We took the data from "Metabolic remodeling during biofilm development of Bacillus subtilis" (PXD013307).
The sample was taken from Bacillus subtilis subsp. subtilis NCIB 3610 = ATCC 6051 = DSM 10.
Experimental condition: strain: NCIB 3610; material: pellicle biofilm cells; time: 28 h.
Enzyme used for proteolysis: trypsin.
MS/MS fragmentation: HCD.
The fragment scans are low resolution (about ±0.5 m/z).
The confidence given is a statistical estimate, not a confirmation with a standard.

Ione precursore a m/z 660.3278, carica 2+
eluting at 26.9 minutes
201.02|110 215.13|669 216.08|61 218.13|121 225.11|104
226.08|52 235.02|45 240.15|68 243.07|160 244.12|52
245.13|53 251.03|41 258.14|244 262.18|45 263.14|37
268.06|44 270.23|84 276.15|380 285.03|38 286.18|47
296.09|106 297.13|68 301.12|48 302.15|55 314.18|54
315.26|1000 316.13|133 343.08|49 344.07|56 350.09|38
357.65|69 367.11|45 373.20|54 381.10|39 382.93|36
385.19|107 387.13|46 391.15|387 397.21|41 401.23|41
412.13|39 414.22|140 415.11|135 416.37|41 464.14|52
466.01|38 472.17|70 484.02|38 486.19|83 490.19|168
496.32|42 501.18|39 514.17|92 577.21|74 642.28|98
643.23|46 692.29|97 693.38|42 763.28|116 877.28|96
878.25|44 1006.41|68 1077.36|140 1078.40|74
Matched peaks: 218.13 y2 +AK | 315.26 y3 +P | 414.22 y4 +V | 577.21 y5 +Y | 692.29 y6 +D | 763.28 y7 +A | 877.28 y8 +N | 1006.41 y9 +E | 1077.36 y10 +A | 243.07 b2 +EI | 314.18 b3 +A | 201.02 y2-NH3 | 397.21 y4-NH3 | 225.11 b2-H2O | 296.09 b3-H2O | 215.13 a2 | 286.18 a3 | 693.38 y6 13C | 878.25 y8 13C | 1078.40 y10 13C
Match: EIAENADYVPAK
Posterior probability: 0.99
Modifications: none
Formula: C58H90N14O21
Monoisotopic mass: 1318.6405 Da
Mass error: +0.4 ppm
Intensity explained: 49%
Taxon: Bacillus subtilis
Precursor neutral mass: 1318.641 Da
Order not shown by the fragments: E1-I2, A11-K12